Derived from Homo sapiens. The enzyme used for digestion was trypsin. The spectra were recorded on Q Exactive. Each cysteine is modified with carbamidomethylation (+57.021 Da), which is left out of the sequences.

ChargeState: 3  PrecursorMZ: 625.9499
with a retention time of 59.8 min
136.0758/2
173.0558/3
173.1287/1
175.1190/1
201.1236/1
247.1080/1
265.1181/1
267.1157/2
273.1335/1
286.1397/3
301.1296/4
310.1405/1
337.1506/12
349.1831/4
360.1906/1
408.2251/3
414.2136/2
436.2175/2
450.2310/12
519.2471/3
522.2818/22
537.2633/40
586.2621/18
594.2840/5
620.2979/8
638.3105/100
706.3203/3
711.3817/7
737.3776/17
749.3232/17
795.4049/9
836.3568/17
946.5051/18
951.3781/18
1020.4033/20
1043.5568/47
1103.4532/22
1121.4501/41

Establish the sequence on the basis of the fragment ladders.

The precursor ion at m/z 625.9499 carries charge 3+, so its neutral mass is 1874.828 Da.

y series read C-terminus first; origin at water plus a proton (19.018):
y1 175.1190: +156.1012 = R
y3 349.1831: +174.0641 = perhaps S + S
y4 450.2310: +101.0479 = T
y5 537.2633: +87.0323 = S
y6 638.3105: +101.0472 = T
y7 737.3776: +99.0671 = V
From the last y ion to the intact peptide (MH+): 1138.46 = a gap that this step does not resolve

We read the b series from the N-terminus, starting from a proton (1.007):
b? 173.0558: +172.0485 = a gap (could be D + G, in either order)
b? 286.1397: +113.0839 = L/I
b? 586.2621: +300.1224 = a gap (could be H + Y, or N + W, in either order)
b? 749.3232: +163.0611 = Y
b? 836.3568: +87.0336 = S
b? 951.3781: +115.0213 = D

Joining the ladders at b 951.3781 and y 737.3776: 188.09 = a gap (could be S + T, in either order)

Together the steps give <172.0485>L<300.1224>YSD<188.09>VTST<174.0641>R, with each open stretch written as its mass. Any L could be I.

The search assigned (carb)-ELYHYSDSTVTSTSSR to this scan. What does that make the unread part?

172.0485 Da is (carb)-E, whose residues add up to 172.048.
300.1224 Da is YH, whose residues add up to 300.122.
188.09 Da is ST, whose residues add up to 188.080.
174.0641 Da is SS, whose residues add up to 174.064.
Peptide mass: 1874.828 Da (calculated).

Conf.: fairly high
Fragment assignments: y1 at 175.1190, y3 at 349.1831, y4 at 450.2310, y5 at 537.2633, y6 at 638.3105, y7 at 737.3776, b1 at 173.0558, b2 at 286.1397, b4 at 586.2621, b5 at 749.3232, b6 at 836.3568, b7 at 951.3781, y5-H2O at 519.2471, y6-H2O at 620.2979, y7-H2O^2 at 360.1906, b8-H2O at 1020.4033, b9-H2O at 1121.4501, internal TV-CO at 173.1287, internal TV at 201.1236, internal YH-CO at 273.1335, internal YH at 301.1296, internal LYH at 414.2136, Imm-Y at 136.0758